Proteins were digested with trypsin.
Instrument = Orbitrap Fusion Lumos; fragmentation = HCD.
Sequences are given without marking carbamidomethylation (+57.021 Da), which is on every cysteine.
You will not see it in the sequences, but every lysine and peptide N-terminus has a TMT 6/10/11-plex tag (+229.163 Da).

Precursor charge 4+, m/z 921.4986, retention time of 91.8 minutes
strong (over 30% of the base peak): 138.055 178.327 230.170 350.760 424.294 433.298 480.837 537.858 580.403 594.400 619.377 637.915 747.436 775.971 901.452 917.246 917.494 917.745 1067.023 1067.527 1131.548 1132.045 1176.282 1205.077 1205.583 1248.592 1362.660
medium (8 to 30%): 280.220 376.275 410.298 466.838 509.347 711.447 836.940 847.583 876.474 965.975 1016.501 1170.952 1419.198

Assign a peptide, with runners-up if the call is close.
KLFIGGLSFETTEESLRNYYEQWGK, probability 0.99

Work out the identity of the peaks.
376.275 is y1, 433.298 is y2, 619.377 is y3, 747.436 is y4, 876.474 is y5, 836.940 is y11++, 901.452 is y12++, 965.975 is y13++, 1016.501 is y14++, 1067.023 is y15++, 1131.548 is y16++, 1205.077 is y17++, 1248.592 is y18++, 350.760 is b2++, 847.583 is b3, 424.294 is b3++, 480.837 is b4++, 509.347 is b5++, 537.858 is b6++, 594.400 is b7++, 637.915 is b8++, 711.447 is b9++, 775.971 is b10++, 917.246 is p-NH3++++, 230.170 is cleaved tag, 917.494 is p-NH3++++ 13C, 917.745 is p-NH3++++ 13C2, 1067.527 is y15++ 13C, 1132.045 is y16++ 13C, 1205.583 is y17++ 13C

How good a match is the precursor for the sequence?
Theoretical m/z = 921.4986, thus error = 0.0 ppm.

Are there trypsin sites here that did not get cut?
The enzyme failed to cut after K1 and R17, giving a count of 2.